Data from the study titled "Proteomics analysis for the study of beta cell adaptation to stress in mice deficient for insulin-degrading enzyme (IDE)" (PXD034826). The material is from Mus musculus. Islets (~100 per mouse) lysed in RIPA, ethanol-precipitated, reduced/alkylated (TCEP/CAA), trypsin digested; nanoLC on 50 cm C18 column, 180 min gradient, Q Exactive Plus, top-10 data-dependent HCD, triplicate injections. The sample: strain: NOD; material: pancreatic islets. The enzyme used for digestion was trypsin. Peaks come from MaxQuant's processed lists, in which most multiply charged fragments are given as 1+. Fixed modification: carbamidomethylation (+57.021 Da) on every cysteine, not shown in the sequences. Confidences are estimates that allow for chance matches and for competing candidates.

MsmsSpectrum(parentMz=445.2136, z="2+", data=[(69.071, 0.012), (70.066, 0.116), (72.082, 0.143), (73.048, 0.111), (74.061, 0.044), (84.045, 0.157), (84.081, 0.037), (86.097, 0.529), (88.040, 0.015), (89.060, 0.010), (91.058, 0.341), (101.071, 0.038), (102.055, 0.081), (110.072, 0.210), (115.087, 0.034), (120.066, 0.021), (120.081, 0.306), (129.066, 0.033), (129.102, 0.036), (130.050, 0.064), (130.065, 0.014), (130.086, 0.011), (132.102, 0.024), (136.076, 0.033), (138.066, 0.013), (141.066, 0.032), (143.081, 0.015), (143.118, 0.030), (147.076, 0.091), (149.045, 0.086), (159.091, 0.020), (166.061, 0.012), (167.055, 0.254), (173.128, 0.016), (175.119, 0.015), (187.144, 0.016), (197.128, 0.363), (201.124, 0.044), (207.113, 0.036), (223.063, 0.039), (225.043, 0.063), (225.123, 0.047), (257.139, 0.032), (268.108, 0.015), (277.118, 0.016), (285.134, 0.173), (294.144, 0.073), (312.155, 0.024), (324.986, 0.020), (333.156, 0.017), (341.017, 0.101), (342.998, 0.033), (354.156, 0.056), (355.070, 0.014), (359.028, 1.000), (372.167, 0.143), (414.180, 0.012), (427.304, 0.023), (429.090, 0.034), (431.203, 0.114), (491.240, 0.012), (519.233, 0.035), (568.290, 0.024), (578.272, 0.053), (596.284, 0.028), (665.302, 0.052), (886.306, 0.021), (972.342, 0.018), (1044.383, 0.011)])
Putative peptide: (pyro)-QLSFHFQ - 0.99
Molecular formula: C43H56N10O11 | Monoisotopic mass: 888.4130 Da | Precursor error: -0.4 ppm | Bonds covered: 5 of 6 | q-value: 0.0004 | Protein's organism: Mus musculus | Residues the ladder does not order: Q1-L2
Assignments: a1 at 84.05; imm L/I at 86.10; imm Q at 101.07; imm H at 110.07; imm F at 120.08; y1-H2O at 129.07; y1-NH3 at 130.05; y1 at 147.08; a2 at 197.13; b2-H2O at 207.11; b2 at 225.12; y2-NH3 at 277.12; y2 at 294.14; b3 at 312.16; y5(2+) at 333.16; int SFH-H2O at 354.16; int SFH at 372.17; y3-NH3 at 414.18; y3 at 431.20; int SFHF at 519.23; a5 at 568.29; y4 at 578.27; b5 at 596.28; y5 at 665.30